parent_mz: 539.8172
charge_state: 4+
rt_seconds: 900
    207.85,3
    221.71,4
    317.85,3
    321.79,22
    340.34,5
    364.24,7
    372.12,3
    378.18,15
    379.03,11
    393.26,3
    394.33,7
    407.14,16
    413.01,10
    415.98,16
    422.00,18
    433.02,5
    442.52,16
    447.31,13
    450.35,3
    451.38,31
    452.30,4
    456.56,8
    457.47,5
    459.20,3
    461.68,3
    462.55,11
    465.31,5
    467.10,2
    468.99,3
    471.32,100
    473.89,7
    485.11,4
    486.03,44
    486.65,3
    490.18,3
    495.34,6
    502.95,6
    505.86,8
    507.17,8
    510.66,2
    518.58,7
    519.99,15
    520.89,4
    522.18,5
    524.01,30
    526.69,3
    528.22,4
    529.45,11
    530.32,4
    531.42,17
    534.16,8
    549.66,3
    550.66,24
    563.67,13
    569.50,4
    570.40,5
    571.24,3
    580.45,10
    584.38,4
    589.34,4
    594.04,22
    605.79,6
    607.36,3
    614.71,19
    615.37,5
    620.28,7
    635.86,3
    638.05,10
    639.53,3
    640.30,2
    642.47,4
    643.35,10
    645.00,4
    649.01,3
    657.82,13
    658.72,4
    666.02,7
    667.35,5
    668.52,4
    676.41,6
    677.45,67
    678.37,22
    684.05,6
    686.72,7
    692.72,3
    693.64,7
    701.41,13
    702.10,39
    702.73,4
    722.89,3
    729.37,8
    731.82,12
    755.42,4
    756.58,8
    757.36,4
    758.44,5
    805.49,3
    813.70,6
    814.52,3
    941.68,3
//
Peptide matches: {"[TMTpro]-HEAISSQESK[TMTpro]K[TMTpro]": "99%"}
PTMs: a TMTpro tag on the N-terminus, a TMTpro tag on K10 and a TMTpro tag on K11; Chemical formula: C75[13C]21H161N19[15N]6O29; Mass error: -1.0 ppm; Matched intensity: 28%; Bond coverage: 7 of 10; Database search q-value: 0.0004; Species: Homo sapiens
Marked peaks:
321.79	b3^2+
378.18	b4^2+
413.01	b5-18^2+
422.00	b5^2+
442.52	y2^2+ or b1
451.38	y1
452.30	y1 M+1
486.03	y3^2+
505.86	y8^3+
529.45	b7^2+ or y9^3+
550.66	y4^2+
594.04	b8^2+
614.71	y5^2+
642.47	b3
657.82	y6^2+
701.41	y7^2+
755.42	b4

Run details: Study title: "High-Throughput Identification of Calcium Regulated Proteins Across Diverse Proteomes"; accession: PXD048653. Sampled organism(s): Homo sapiens. The sample: strain: HEK293T; material: cell lysate, soluble fraction after heating; treatment: thermal gradient 42-62 °C (PISA); fraction: 3. Digestion enzyme: trypsin. Fragmentation was carried out by CID, with Orbitrap Eclipse as the instrument. Expect fragment mass errors of up to 0.5 m/z.